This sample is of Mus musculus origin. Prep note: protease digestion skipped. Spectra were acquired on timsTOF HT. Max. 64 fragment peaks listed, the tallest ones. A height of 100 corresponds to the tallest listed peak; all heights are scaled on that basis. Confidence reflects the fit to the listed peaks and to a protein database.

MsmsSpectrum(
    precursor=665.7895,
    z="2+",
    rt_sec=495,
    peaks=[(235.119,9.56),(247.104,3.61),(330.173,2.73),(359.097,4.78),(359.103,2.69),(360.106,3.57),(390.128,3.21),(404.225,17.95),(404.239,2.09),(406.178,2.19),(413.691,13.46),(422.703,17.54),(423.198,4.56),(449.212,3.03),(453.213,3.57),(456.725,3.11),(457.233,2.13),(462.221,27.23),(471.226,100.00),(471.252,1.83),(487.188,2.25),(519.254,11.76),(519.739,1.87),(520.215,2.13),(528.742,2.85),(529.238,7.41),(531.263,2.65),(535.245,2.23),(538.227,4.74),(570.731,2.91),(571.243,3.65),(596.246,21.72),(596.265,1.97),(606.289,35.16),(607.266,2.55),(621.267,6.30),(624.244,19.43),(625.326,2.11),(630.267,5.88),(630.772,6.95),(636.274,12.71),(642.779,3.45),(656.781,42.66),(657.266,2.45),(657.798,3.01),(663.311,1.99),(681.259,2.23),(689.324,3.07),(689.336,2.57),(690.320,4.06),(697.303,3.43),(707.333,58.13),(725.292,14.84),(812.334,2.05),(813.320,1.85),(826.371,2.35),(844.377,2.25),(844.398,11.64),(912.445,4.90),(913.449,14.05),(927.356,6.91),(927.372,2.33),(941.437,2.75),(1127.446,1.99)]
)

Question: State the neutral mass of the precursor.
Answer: Take the m/z, subtract 1.00728, multiply what remains by 2, and you get 1329.564 Da.

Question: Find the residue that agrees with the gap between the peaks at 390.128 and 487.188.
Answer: Measured gap 97.060 versus residue mass 97.053: a match to proline (P).

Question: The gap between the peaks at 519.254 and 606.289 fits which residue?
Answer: Spacing 87.035 -> serine (S), residue mass 87.032.

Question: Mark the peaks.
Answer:
- y4, 404.23
- y5, 519.25
- y6, 606.29
- y7, 707.33
- y8, 844.40
- y8(2+), 422.70
- y9, 941.44
- y9(2+), 471.23
- y10(2+), 528.74
- b3, 390.13
- b4, 487.19
- b5, 624.24
- b6, 725.29
- b7, 812.33
- b8, 927.36
- b10(2+), 570.73
- b11(2+), 621.27
- y3-NH3, 330.17
- y7-H2O, 689.32
- y8-H2O, 826.37
- y8-H2O(2+), 413.69
- y9-H2O(2+), 462.22
- y10-H2O(2+), 519.74
- y10-NH3(2+), 520.22
- a2, 247.10
- a5, 596.25
- precursor-H2O(2+), 656.78
- precursor-NH3(2+), 657.27
- PH internal, 235.12
- PHTS internal, 423.20
- PHTSD internal, 538.23

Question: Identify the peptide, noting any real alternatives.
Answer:
1. (-17.03)-QYDPHTSDGRTA (0.99)

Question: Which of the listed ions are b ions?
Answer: b3, b4, b5, b6, b7, b8, b10 and b11.